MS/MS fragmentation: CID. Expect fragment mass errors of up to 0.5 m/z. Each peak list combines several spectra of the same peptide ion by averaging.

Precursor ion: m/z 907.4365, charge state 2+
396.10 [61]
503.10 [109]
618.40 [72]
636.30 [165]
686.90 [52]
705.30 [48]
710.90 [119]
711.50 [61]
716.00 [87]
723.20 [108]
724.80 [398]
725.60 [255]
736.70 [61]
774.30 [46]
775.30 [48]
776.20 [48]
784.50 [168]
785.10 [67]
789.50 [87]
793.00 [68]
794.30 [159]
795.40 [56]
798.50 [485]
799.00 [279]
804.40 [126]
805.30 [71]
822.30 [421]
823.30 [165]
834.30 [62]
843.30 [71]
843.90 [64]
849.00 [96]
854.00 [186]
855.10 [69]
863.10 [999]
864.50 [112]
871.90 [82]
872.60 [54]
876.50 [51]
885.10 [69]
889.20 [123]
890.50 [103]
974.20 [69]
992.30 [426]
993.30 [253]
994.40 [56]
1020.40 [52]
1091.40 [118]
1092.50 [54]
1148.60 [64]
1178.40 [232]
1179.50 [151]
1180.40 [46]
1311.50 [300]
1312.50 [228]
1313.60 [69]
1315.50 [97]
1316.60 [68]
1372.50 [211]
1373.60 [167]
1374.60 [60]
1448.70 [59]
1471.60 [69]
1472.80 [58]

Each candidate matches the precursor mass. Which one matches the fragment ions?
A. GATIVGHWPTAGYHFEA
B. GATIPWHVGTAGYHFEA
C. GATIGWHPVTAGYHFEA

Candidate A. Matching the b and y ions to the spectrum gives 22 for A, 16 for B and 16 for C.

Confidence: 0.99
Assigned peaks: y4 503.10 | y6 723.20 | y7 794.30 | y9 992.30 | y10 1178.40 | y11 1315.50 | y12 1372.50 | y12^2 686.90 | y13 1471.60 | y14^2 793.00 | y15^2 843.30 | b7 636.30 | b8 822.30 | b10 1020.40 | b11 1091.40 | b12 1148.60 | b13 1311.50 | b14 1448.70 | b14^2 724.80 | b15^2 798.50 | b16^2 863.10 | y6-H2O 705.30 | y15-H2O^2 834.30 | b8-H2O 804.40 | y7 M+1 795.40 | b8 M+1 823.30 | y9 M+1 993.30 | b11 M+1 1092.50 | y10 M+1 1179.50 | b13 M+1 1312.50 | y11 M+1 1316.60 | y12 M+1 1373.60